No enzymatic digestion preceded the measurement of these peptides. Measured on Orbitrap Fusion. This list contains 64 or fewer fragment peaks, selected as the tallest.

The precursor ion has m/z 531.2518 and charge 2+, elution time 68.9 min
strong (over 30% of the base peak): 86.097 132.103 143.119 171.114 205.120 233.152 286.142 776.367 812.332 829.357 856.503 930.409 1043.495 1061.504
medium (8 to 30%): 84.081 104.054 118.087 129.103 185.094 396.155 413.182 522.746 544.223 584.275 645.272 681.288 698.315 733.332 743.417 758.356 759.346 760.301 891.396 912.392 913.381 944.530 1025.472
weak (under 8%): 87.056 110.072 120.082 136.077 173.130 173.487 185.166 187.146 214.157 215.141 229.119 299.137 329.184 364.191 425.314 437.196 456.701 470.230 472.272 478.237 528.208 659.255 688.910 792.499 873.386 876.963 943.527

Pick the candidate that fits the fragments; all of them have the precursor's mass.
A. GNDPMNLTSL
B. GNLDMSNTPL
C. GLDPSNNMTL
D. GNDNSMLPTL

Answer C: GLDPSNNMTL.

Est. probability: 99%
Labelled peaks:
132.103  y1
233.152  y2
364.191  y3
478.237  y4
776.367  y7
891.396  y8
171.114  b2
286.142  b3
470.230  b5
584.275  b6
698.315  b7
829.357  b8
930.409  b9
215.141  y2-H2O
758.356  y7-H2O
759.346  y7-NH3
873.386  y8-H2O
681.288  b7-NH3
812.332  b8-NH3
912.392  b9-H2O
913.381  b9-NH3
143.119  a2
522.746  p-NH3++
1061.504  p
185.094  internal PS
229.119  internal LD
299.137  internal PSN
413.182  internal PSNN
544.223  internal PSNNM
645.272  internal PSNNMT
86.097  immonium L/I
87.056  immonium N
104.054  immonium M